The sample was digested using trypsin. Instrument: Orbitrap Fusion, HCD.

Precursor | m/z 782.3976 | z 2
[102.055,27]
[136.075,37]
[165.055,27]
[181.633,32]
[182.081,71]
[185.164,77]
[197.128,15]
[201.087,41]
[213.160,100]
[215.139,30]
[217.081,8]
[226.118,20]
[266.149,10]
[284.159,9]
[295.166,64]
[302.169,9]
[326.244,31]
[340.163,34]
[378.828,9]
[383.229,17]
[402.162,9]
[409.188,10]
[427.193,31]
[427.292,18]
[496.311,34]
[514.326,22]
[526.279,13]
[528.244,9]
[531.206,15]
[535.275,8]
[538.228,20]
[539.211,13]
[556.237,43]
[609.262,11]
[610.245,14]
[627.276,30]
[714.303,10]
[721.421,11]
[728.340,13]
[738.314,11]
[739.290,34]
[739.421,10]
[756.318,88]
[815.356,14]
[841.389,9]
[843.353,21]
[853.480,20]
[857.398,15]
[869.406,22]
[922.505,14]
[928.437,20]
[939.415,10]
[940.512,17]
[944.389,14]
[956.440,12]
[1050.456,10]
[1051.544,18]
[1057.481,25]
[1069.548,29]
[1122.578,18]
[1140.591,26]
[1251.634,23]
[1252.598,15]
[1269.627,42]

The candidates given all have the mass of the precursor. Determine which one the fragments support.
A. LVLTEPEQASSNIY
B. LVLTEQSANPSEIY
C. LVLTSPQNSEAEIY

C, LVLTSPQNSEAEIY. Per candidate, the matched b and y ions number 6 for A, 7 for B and 11 for C.

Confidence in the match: very high
Fragment matches: imm(E) = 102.055; imm(Y) = 136.075; y(1) = 182.081; a(2) = 185.164; internal LT-H2O = 197.128; internal EA = 201.087; b(2) = 213.160; internal LT = 215.139; internal SE = 217.081; internal PQ = 226.118; internal LTS-H2O = 284.159; y(2) = 295.166; internal LTS = 302.169; b(3) = 326.244; internal PQN = 340.163; internal NSEA = 402.162; internal SPQN = 427.193; b(4) = 427.292; b(5)-H2O = 496.311; b(5) = 514.326; internal PQNSE = 556.237; internal PQNSEA = 627.276; b(7)-H2O = 721.421; b(8) = 853.480; b(9)-H2O = 922.505; b(9) = 940.512; b(10)-H2O = 1051.544; b(10) = 1069.548; b(11)-H2O = 1122.578; b(11) = 1140.591; b(12)-H2O = 1251.634; b(12)-NH3 = 1252.598; b(12) = 1269.627